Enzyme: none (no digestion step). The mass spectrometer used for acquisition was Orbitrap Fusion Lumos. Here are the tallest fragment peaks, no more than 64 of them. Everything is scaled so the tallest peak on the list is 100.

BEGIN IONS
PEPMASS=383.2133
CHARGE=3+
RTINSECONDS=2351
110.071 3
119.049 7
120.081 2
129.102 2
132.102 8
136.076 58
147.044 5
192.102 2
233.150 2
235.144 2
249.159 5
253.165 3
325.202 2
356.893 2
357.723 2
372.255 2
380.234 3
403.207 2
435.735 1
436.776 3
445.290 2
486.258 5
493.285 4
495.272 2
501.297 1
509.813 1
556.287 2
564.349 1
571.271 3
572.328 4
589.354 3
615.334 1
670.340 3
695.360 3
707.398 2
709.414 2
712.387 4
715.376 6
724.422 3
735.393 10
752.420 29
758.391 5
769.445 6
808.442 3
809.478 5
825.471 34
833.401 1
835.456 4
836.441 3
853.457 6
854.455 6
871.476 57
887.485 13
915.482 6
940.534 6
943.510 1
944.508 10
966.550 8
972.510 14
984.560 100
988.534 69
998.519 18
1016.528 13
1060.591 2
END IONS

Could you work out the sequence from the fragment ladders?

Converting the precursor at m/z 383.2133 (3+) to neutral mass gives 1146.618 Da.

y ladder from the C-terminus, baseline water + proton = 19.018:
y1 132.102: +113.084 = L/I
y2 233.150: +101.048 = T
y(n) 715.376: +482.226 = unidentified residues
y(n) 871.476: +156.100 = R
y(n) 984.560: +113.084 = L/I
Interval from the last y ion to the full peptide (MH+): 163.07 = Y

The b series is read from the N-terminus and starts from a proton (1.007):
b(n) 752.420: +751.413 = unidentified residues
b(n) 915.482: +163.062 = Y
b(n) 1016.528: +101.046 = T
Delta (MH+ - H2O - last b): 113.09 = L/I

Between the cleavages of b 752.420 and y 715.376, by the precursor mass: 319.16 = a gap (could be R + Y, in either order)

From these steps alone: YLR[gap 319.16]YTL. L = Leu or Ile.

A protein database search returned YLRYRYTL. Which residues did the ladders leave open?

319.16 = YR (calculated 319.164)
Calculated mass 1146.619 Da; observed 1146.618 Da.

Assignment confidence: 0.99
Assignments: 132.102 is y1, 233.150 is y2, 715.376 is y5, 871.476 is y6, 984.560 is y7, 752.420 is b5, 915.482 is b6, 1016.528 is b7, 854.455 is y6-17, 966.550 is y7-18, 735.393 is b5-17, 998.519 is b7-18, 249.159 is a2, 724.422 is a5, 887.485 is a6, 988.534 is a7, 589.354 is LRYR internal, 136.076 is Y immonium